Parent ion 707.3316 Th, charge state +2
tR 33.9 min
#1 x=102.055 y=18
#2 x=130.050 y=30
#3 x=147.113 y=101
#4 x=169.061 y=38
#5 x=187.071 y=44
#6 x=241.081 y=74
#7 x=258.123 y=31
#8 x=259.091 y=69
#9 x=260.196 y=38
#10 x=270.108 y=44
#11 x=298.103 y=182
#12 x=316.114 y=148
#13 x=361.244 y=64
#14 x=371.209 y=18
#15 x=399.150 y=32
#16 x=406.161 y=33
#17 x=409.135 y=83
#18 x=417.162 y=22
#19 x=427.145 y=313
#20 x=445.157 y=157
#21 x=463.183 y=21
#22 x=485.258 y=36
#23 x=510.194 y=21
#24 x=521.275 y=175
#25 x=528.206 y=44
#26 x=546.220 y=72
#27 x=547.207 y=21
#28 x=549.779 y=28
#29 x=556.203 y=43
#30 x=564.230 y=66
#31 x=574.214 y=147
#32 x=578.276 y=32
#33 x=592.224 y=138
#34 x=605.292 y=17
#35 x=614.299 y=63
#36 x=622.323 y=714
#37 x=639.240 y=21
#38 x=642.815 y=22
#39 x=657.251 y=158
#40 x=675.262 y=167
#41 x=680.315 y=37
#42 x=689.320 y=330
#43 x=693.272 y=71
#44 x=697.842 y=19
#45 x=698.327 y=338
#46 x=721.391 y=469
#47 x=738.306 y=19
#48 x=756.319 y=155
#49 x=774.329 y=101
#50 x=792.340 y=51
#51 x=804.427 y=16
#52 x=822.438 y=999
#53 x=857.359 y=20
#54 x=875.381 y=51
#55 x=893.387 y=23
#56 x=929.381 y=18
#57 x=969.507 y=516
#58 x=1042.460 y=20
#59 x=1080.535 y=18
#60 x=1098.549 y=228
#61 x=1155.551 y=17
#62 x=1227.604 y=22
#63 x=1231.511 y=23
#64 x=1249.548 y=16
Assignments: 147.113 y1, 260.196 y2, 361.244 y3, 521.275 y4, 622.323 y5, 721.391 y6, 822.438 y7, 969.507 y8, 485.258 y8++, 1098.549 y9, 549.779 y9++, 614.299 y10++, 642.815 y11++, 187.071 b2, 316.114 b3, 445.157 b4, 592.224 b5, 693.272 b6, 792.340 b7, 893.387 b8, 605.292 y5-NH3, 804.427 y7-H2O, 1080.535 y9-H2O, 169.061 b2-H2O, 298.103 b3-H2O, 427.145 b4-H2O, 574.214 b5-H2O, 675.262 b6-H2O, 774.329 b7-H2O, 875.381 b8-H2O, 1249.548 b11-H2O, 102.055 a1, 417.162 a4, 564.230 a5, 698.327 prec-H2O++, 241.081 int(EE-H2O), 259.091 int(EE), 406.161 int(EEF), 463.183 int(GEEF)
Ranking: {"EGEEFTVTC(+57.02)TIK": 0.99}
Monoisotopic mass: 1412.6493 Da | Precursor error: -0.5 ppm | Bond coverage: 11 of 11

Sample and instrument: Recorded for this sample: run type: standard. Fragment ions were generated by HCD. Material: synthetic peptides.